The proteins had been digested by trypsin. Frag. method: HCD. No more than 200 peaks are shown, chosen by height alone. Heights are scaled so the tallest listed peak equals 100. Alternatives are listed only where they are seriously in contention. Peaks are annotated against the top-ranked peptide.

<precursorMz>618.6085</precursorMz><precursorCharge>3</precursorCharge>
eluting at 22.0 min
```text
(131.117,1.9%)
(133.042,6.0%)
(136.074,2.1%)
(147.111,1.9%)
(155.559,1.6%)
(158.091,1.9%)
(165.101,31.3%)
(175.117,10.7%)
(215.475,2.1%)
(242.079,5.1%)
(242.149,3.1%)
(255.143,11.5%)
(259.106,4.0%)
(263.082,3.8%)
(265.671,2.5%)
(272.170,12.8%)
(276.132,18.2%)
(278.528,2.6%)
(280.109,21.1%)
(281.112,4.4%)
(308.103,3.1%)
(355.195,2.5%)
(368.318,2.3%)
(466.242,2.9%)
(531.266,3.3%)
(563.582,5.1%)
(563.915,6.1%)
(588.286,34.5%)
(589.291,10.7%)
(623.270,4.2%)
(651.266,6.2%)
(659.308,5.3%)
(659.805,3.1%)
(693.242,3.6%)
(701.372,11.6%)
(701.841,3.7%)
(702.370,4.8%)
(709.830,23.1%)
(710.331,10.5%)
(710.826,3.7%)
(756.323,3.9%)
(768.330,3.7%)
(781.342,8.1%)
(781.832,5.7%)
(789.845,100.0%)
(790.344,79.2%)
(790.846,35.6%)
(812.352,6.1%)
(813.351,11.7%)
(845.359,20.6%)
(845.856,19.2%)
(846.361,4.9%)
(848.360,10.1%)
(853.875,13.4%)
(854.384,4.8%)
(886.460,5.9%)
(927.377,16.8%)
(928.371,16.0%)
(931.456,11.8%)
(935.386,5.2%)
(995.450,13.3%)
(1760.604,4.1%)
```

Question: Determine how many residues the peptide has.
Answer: Length: 15 residues.

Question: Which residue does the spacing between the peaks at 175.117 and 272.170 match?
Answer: The gap comes to 97.053. The residue that fits is proline (P), residue mass 97.053.

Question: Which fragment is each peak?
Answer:
* 133.042 = immonium C(cam)
* 158.091 = y1-NH3
* 175.117 = y1
* 242.149 = int(QI)
* 255.143 = y2-NH3
* 259.106 = b2-NH3
* 272.170 = y2
* 276.132 = b2
* 531.266 = y4
* 588.286 = y5
* 589.291 = y5 13C
* 659.308 = y11++
* 659.805 = y11++ 13C
* 701.372 = y6
* 702.370 = y6 13C
* 709.830 = y12++
* 710.331 = y12++ 13C
* 710.826 = y12++ 13C2
* 789.845 = y13++
* 790.344 = y13++ 13C
* 790.846 = y13++ 13C2
* 845.359 = y14-NH3++
* 845.856 = y14-NH3++ 13C
* 846.361 = y14-NH3++ 13C2
* 853.875 = y14++
* 854.384 = y14++ 13C

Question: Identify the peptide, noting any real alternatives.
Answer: FQC[+57.0215]TC[+57.0215]RDGQIGC[+57.0215]VPR
Estimated confidence: very likely, 90%

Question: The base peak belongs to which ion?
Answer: m/z 789.845 is due to y13++, that is, the last 13 residues (CTCRDGQIGCVPR), charge 2+.